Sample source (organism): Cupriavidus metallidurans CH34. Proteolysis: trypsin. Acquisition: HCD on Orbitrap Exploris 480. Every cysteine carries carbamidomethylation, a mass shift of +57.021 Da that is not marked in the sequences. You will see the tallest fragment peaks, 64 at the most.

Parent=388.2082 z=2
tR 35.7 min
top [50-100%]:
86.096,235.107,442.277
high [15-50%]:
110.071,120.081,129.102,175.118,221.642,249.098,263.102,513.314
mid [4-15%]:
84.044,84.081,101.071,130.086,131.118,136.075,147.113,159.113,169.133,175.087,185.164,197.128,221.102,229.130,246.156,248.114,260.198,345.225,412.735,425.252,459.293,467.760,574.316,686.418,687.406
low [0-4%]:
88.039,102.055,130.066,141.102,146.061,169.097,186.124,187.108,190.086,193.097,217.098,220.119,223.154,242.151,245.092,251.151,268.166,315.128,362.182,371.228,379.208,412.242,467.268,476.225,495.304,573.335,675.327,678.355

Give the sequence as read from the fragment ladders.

For precursor m/z 388.2082 and charge 2+: neutral mass 774.402 Da.

From the C-terminus, the y series, with water plus one proton (19.018) as its origin:
y1 175.118: +156.100 = R
y2 246.156: +71.038 = A
y3 345.225: +99.069 = V
y4 442.277: +97.052 = P
y5 513.314: +71.037 = A
Subtracting the last y ion from MH+: 262.10 = a gap that could be D + F, or M + M

Sequence with mass gaps: {262.10}APVAR.

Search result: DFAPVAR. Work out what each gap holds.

The gap of 262.10 is DF, calculated 262.095.
The peptide's calculated mass is 774.402 Da.

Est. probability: 0.99
Labelled peaks:
| m/z | ion |
|---|---|
| 235.107 | a2 |
| 442.277 | y4 |
| 513.314 | y5 |
| 263.102 | b2 |
| 221.642 | y4++ |
| 175.118 | y1 |
| 120.081 | F immonium |
| 345.225 | y3 |
| 169.133 | internal PV-CO |
| 197.128 | internal PV |
| 425.252 | y4-NH3 |
| 246.156 | y2 |
| 229.130 | y2-NH3 |
| 141.102 | internal AP-CO |
| 88.039 | a1 |
| 268.166 | internal APV |
| 169.097 | internal AP |
| 245.092 | b2-H2O |